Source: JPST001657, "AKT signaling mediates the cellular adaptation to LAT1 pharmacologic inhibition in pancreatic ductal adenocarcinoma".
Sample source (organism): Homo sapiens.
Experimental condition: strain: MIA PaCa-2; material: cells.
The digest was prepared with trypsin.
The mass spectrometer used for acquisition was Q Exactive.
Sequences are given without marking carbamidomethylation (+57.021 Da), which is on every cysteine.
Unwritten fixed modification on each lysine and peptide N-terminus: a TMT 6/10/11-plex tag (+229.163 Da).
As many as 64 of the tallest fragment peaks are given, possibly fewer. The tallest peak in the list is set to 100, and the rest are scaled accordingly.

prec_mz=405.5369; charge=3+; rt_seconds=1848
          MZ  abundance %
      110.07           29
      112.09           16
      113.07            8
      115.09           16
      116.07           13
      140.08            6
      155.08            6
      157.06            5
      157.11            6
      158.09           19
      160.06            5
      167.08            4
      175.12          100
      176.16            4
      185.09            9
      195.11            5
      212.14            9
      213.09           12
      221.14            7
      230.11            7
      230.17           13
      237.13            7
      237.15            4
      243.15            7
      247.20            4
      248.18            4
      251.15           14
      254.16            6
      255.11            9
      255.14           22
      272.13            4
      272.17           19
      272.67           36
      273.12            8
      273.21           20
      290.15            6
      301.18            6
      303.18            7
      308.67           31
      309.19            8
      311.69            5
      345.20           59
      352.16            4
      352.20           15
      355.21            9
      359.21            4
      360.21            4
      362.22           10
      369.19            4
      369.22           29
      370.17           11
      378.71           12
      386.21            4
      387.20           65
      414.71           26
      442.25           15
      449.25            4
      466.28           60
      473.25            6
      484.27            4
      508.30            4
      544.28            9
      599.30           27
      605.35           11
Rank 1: DRDPDPDR
Probability correct: 99%
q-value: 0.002; Species: Homo sapiens; Observed mass: 1213.589 Da; Residues whose order the peaks leave open: P4-D5
Ion assignments:
112.09,immonium R-NH3
157.11,y1-H2O
158.09,y1-NH3
175.12,y1
185.09,DP-CO internal
213.09,DP internal
230.17,tag ion
251.15,b2^2
272.13,y2-H2O
273.12,y2-NH3
290.15,y2
308.67,b3^2
345.20,b1
369.19,y3-H2O
370.17,y3-NH3
387.20,y3
414.71,b5^2
484.27,b2-NH3
599.30,b3-NH3